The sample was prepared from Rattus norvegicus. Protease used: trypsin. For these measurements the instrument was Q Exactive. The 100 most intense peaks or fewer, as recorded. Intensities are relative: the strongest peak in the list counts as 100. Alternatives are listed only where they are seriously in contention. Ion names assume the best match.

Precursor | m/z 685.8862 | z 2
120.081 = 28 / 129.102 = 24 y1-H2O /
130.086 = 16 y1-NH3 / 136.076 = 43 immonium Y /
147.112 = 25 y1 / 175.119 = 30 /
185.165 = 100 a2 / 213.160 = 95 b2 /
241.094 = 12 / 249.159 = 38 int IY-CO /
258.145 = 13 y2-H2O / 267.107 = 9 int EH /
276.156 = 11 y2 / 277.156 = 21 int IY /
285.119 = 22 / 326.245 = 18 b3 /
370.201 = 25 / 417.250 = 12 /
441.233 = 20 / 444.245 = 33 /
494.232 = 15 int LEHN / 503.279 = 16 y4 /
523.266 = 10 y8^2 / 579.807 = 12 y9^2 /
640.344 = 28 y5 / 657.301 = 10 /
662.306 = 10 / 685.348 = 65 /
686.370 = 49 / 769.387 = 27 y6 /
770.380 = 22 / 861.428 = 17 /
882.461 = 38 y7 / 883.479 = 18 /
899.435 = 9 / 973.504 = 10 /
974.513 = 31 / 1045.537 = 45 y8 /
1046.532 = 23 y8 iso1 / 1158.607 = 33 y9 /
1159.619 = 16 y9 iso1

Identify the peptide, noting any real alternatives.
LVIYLEHNLEK
Est. probability: 0.99
Alternative assignments: nothing close

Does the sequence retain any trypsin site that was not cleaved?
None.

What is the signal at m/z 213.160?
The ion b2 gives the peak at m/z 213.160; it corresponds to the first 2 residues (LV), charge 1+.